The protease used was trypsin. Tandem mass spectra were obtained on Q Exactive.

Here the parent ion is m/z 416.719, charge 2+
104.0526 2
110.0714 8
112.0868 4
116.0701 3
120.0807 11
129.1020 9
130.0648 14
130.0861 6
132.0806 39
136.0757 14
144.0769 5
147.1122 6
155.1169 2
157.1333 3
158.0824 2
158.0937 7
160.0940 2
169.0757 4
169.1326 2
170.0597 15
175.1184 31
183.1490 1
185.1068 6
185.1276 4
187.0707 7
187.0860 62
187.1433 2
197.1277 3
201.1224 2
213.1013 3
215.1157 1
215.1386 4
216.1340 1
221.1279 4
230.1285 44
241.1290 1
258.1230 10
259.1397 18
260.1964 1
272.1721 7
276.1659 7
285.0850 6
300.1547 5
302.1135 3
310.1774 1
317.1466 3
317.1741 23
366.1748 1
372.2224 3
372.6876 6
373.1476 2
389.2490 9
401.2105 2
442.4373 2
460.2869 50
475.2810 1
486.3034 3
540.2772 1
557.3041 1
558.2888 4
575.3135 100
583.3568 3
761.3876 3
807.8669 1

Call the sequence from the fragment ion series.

A neutral mass of 831.423 Da follows from the precursor at m/z 416.719 with charge 2+.

Stepping through the y ions from the C-terminus, beginning from water plus a proton (19.018):
y1 175.1184: +156.1006 = R
y2 276.1659: +101.0475 = T
y3 389.2490: +113.0831 = L/I
y4 460.2869: +71.0379 = A
y5 575.3135: +115.0266 = D
y6 761.3876: +186.0741 = W
Whole peptide (MH+) minus the last y ion: 71.04 = A

Reading the b ions from the N-terminus, with a proton (1.007) as the start:
b2 258.1230: +257.1157 = a mass that would fit A + W, or E + Q
b3 373.1476: +115.0246 = D

matched_peptide = AWDALTR; calculated_mass = 831.424 Da. These steps cannot tell L from I.

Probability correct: 99%
Fragment ions: 175.1184 y1; 276.1659 y2; 389.2490 y3; 460.2869 y4; 575.3135 y5; 761.3876 y6; 258.1230 b2; 373.1476 b3; 158.0937 y1-NH3; 259.1397 y2-NH3; 372.2224 y3-NH3; 557.3041 y5-H2O; 558.2888 y5-NH3; 372.6876 y6-NH3++; 230.1285 a2; 157.1333 int. AL-CO; 185.1276 int. AL; 187.0707 int. DA; 187.1433 int. LT-CO; 197.1277 int. LT-H2O; 215.1386 int. LT; 300.1547 int. DAL; 302.1135 int. WD; 112.0868 Imm-R-NH3